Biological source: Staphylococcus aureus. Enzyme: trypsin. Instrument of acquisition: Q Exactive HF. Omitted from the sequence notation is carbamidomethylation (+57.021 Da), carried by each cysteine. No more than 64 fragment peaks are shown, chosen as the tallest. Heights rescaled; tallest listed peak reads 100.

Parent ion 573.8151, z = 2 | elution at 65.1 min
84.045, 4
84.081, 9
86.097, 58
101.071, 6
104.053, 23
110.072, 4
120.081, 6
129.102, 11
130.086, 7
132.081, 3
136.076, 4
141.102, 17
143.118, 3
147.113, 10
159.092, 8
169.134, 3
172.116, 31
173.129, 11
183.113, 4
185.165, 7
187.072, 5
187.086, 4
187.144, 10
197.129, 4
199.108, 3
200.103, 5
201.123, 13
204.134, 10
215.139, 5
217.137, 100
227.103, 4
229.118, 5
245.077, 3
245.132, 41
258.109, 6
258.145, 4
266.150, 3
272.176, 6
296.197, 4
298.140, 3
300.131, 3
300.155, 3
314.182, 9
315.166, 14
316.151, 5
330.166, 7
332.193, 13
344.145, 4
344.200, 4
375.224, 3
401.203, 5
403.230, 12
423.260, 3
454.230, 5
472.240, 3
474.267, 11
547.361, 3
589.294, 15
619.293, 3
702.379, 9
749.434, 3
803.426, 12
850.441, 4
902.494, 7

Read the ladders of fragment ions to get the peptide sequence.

A precursor at m/z 573.8151 with charge 2+ means a neutral mass of 1145.616 Da.

We read the y series from the C-terminus, starting from water plus a proton (19.018):
y1 147.113: +128.095 = K
y2 204.134: +57.021 = G
y3 332.193: +128.059 = Q
y4 403.230: +71.037 = A
y5 474.267: +71.037 = A
y6 589.294: +115.027 = D
y7 702.379: +113.085 = L/I
y8 803.426: +101.047 = T
y9 902.494: +99.068 = V
What remains between the final y ion and the whole peptide (MH+)? 244.13 = a gap, perhaps F + P, or L/I + M

Stepping through the b ions from the N-terminus, beginning from a proton (1.007):
b2 245.132: +244.125 = a gap, perhaps F + P, or L/I + M
b3 344.200: +99.068 = V

From these steps alone: [244.125]VTLDAAQGK. Read L as L or I.

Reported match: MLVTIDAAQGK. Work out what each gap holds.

The gap of 244.125 is ML, calculated 244.125.
Total: 1145.611 Da calculated, 1145.616 Da from the precursor.

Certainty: firm
What each peak is:
| m/z | ion |
|---|---|
| 147.113 | y1 |
| 204.134 | y2 |
| 332.193 | y3 |
| 403.230 | y4 |
| 474.267 | y5 |
| 589.294 | y6 |
| 702.379 | y7 |
| 803.426 | y8 |
| 902.494 | y9 |
| 245.132 | b2 |
| 344.200 | b3 |
| 129.102 | y1-H2O |
| 130.086 | y1-NH3 |
| 314.182 | y3-H2O |
| 315.166 | y3-NH3 |
| 217.137 | a2 |
| 173.129 | VT-CO internal |
| 183.113 | VT-H2O internal |
| 187.072 | DA internal |
| 187.144 | TI-CO internal |
| 197.129 | TI-H2O internal |
| 200.103 | AQ internal |
| 201.123 | VT internal |
| 215.139 | TI internal |
| 229.118 | ID internal |
| 258.109 | DAA internal |
| 300.155 | IDA internal |
| 330.166 | TID internal |
| 401.203 | TIDA internal |
| 84.045 | imm(Q-NH3) |
| 84.081 | imm(K-NH3) |
| 86.097 | imm(L/I) |
| 101.071 | imm(Q) |
| 104.053 | imm(M) |